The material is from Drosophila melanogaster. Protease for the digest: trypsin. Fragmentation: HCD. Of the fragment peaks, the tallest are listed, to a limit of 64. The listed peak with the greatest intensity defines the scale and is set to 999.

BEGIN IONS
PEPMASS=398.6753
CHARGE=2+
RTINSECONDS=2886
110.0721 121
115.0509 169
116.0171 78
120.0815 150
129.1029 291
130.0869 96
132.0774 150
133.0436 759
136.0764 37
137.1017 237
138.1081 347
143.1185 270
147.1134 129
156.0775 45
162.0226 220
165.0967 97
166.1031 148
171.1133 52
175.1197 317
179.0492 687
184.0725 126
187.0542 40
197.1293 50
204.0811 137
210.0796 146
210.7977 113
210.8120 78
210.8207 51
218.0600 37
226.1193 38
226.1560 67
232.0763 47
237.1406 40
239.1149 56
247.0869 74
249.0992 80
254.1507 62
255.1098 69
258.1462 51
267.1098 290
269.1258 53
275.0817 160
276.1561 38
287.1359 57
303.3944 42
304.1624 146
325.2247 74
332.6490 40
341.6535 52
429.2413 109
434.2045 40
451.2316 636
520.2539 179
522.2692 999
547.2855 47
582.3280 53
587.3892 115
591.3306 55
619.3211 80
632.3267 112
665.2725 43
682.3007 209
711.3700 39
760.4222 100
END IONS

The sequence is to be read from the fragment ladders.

The precursor sits at m/z 398.6753 with charge 2+, so the neutral mass is 795.336 Da.

Start at 19.018 (water plus a proton) and follow the y series from the C-terminus:
y1 175.1197: +156.1019 = R
y2 304.1624: +129.0427 = E
y3 451.2316: +147.0692 = F
y4 522.2692: +71.0376 = A
y5 682.3007: +160.0315 = C(+57.02)
Subtracting the last y ion from MH+: 114.04 = tentatively N, or G + G

Reading from the N-terminal end, the b series starts at a proton (1.007):
b? 115.0509: +114.0436 = tentatively N, or G + G
b? 275.0817: +160.0308 = C(+57.02)

That gives <114.0436>C(cam)AFER; these steps do not settle the rest.

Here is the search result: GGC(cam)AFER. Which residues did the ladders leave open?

The gap of 114.0436 is GG, calculated 114.043.
Peptide mass: 795.333 Da (calculated).

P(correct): 98%
Marked peaks:
b2 115.0509
Imm-F 120.0815
Imm-C(cam) 133.0436
y1 175.1197
a3 247.0869
b3 275.0817
y2-NH3 287.1359
y2 304.1624
y5-H2O^2 332.6490
y5^2 341.6535
y3-NH3 434.2045
y3 451.2316
y4 522.2692
y5-NH3 665.2725
y5 682.3007